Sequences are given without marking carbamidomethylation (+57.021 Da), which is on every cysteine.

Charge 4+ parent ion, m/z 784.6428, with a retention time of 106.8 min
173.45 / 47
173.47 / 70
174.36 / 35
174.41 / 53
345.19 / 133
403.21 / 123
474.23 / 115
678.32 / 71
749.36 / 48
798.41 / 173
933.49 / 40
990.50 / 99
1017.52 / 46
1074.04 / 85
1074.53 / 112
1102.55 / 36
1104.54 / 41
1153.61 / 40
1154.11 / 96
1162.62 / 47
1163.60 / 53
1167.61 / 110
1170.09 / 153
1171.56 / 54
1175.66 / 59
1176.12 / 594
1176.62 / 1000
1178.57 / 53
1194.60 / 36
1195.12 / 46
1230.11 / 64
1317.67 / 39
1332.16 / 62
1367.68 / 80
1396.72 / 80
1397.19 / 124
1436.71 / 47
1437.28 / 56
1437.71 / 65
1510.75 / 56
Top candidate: TFHTSSAAIGNQLYVFGGGERGAQPVEDVK
Match confidence: 0.90
Also possible: -
PTMs: none
Mass error: -0.0 ppm
Cleavages seen: 9 of 29
From protein: Rab9 effector protein with kelch motifs (Rabepk, Q8VCH5)
Taxon: Mus musculus
Peak assignments:
- 345.19: z3
- 403.21: c3
- 474.23: z4
- 678.32: c6
- 749.36: c7
- 798.41: z7
- 933.49: c9
- 990.50: c10
- 1074.04: z20^2+
- 1102.55: z21^2+
- 1104.54: c11
- 1170.09: c23^2+
- 1194.60: z23^2+
- 1230.11: z24^2+
- 1332.16: c26^2+
- 1367.68: z27^2+

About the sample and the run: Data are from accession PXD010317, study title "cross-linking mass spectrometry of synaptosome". Biological source: Mus musculus. Recorded for this sample: run type: fraction series; strain: C57BL/6; material: hippocampus; extract: synaptosome fraction; treatment: DSSO cross-linking; fraction: SCX fraction 17. Digestion was done with trypsin. Instrument: LTQ Orbitrap Elite, ETD.